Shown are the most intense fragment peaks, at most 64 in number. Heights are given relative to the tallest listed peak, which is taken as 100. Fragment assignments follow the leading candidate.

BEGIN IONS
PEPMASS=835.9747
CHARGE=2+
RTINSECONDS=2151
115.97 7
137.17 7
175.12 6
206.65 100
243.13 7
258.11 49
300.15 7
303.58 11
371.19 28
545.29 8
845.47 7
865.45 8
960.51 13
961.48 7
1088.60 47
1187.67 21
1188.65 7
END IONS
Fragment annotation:
m/z 175.12: y1 +R
m/z 845.47: y7
m/z 960.51: y8 +D
m/z 1088.60: y9 +K
m/z 1187.67: y10 +V
m/z 258.11: b3 +AGE
m/z 371.19: b4 +L
Peptide matches:
* AGELLVKDEESLVIR (99%)
Modifications: none
Share of listed intensity explained: 50%
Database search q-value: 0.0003

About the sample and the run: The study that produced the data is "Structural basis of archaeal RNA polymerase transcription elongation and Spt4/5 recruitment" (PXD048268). The origin of the sample is Pyrococcus furiosus. Sample details: material: His-tag affinity eluate from cell lysate; genotype: His-tagged rpoD (RNA polymerase subunit D); treatment: pulldown bait: His-tagged RNA polymerase; time: 12 hours growth; medium: half-strength SME with yeast extract, peptone, pyruvate; setting: 95 °C, anaerobic. Digestion protease: trypsin. Tandem mass spectra were obtained on Q Exactive HF.